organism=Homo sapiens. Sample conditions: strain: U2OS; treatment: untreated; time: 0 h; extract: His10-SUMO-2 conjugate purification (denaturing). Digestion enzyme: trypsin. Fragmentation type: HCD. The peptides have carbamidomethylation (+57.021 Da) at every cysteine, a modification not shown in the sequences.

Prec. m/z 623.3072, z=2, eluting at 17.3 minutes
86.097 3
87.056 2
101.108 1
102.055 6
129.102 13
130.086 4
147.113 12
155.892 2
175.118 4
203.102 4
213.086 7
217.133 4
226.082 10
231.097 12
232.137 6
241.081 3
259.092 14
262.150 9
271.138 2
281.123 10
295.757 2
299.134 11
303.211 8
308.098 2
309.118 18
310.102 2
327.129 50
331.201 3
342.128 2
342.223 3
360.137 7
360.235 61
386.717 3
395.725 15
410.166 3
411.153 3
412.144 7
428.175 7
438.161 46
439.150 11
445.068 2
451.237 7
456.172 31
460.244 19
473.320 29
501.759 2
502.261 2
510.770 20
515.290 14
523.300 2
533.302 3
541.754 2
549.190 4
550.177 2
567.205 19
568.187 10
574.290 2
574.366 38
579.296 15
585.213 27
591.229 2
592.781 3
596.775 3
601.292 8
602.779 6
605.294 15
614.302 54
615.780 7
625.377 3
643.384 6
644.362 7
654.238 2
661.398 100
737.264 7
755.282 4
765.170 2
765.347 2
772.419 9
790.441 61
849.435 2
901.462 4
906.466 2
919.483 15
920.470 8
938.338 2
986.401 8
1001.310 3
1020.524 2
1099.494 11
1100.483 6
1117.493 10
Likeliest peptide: (pyro)-QNTEESTIGRK (confidence 99%)
Modified residues: cyclisation to pyroglutamate on the N-terminus | Monoisotopic mass: 1244.5997 Da | Precursor mass error: +0.1 ppm | Explained intensity: 79% | Cleavages seen: 9 of 10 | Protein's organism: Homo sapiens
Identified fragments: [(86.097, "imm L/I"), (87.056, "imm N"), (101.108, "imm K"), (102.055, "imm E"), (129.102, "y1-H2O"), (130.086, "y1-NH3"), (147.113, "y1"), (203.102, "int TE-CO"), (213.086, "int TE-H2O"), (226.082, "b2"), (231.097, "int TE"), (241.081, "int EE-H2O"), (259.092, "int EE"), (299.134, "a3"), (303.211, "y2"), (309.118, "b3-H2O"), (310.102, "b3-NH3"), (327.129, "b3"), (331.201, "y6++"), (342.128, "int TEE-H2O"), (342.223, "y3-H2O"), (360.137, "int TEE"), (360.235, "y3"), (386.717, "y7-H2O++"), (395.725, "y7++"), (428.175, "a4"), (438.161, "b4-H2O"), (439.150, "b4-NH3"), (451.237, "y8-H2O++"), (456.172, "b4"), (460.244, "y8++"), (473.320, "y4"), (501.759, "y9-H2O++"), (502.261, "y9-NH3++"), (510.770, "y9++"), (567.205, "b5-H2O"), (568.187, "b5-NH3"), (574.366, "y5"), (585.213, "b5"), (614.302, "precursor-H2O++"), (643.384, "y6-H2O"), (654.238, "b6-H2O"), (661.398, "y6"), (755.282, "b7-H2O"), (790.441, "y7"), (901.462, "y8-H2O"), (919.483, "y8"), (1020.524, "y9"), (1099.494, "b10")]